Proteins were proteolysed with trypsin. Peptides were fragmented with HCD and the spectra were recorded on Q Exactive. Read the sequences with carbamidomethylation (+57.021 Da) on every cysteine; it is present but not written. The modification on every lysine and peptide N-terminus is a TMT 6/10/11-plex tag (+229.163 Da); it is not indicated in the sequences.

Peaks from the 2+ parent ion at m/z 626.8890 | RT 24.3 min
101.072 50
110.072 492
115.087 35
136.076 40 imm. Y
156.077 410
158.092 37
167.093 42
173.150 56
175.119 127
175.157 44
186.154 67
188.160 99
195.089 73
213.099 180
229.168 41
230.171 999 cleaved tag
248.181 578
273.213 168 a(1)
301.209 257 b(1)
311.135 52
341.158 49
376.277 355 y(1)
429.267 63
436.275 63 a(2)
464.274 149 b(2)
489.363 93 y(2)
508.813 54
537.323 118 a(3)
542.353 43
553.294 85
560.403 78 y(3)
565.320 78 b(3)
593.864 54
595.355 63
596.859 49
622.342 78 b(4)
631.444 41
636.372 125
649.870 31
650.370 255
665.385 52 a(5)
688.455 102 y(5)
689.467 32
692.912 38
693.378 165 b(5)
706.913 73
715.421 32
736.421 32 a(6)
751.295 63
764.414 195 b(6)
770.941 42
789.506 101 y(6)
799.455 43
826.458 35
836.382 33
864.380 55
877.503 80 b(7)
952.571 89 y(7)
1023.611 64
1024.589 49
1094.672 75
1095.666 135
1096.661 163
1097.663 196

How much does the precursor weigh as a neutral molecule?
Mass (neutral) 1251.763 Da, computed as (m/z − 1.00728) × 2.

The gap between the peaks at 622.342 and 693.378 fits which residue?
The distance between the peaks is 71.036, which fits the residue mass of alanine (A), 71.037.

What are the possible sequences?
AYTGAAIK
Est. probability: 99%

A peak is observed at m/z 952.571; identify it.
m/z 952.571: y(7), the last 7 residues (YTGAAIK), charge 1+.